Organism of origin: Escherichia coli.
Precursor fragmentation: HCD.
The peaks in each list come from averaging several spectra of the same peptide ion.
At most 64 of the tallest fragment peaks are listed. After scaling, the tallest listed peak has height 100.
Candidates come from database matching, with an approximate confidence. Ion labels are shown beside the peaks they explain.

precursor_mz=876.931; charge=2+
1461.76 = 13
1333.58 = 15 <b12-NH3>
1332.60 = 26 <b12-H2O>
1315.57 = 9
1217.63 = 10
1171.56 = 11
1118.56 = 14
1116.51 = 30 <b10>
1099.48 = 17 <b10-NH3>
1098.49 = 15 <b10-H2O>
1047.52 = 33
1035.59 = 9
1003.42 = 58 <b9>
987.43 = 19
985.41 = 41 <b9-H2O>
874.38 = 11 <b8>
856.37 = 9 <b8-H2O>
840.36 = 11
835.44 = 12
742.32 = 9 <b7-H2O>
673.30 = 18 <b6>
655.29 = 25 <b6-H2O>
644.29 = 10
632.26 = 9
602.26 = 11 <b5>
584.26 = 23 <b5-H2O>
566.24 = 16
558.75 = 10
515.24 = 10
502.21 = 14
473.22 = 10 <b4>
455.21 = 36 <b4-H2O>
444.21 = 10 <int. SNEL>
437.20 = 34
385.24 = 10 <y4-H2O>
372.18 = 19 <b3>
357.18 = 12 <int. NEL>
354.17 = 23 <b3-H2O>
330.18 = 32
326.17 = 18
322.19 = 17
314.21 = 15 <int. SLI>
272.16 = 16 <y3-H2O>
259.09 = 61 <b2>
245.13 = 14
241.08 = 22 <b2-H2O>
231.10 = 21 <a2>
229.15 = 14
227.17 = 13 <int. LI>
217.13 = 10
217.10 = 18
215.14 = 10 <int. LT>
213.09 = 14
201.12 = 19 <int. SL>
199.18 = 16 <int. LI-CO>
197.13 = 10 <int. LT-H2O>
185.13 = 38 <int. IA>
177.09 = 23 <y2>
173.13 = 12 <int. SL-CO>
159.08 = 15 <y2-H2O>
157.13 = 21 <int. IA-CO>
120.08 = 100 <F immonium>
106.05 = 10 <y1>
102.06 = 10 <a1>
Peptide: EELTEASNELFSLIAS [99%]
Mods: none | Calculated monoisotopic mass: 1751.8465 Da | From protein: Quinone oxidoreductase 1 (qorA, P28304)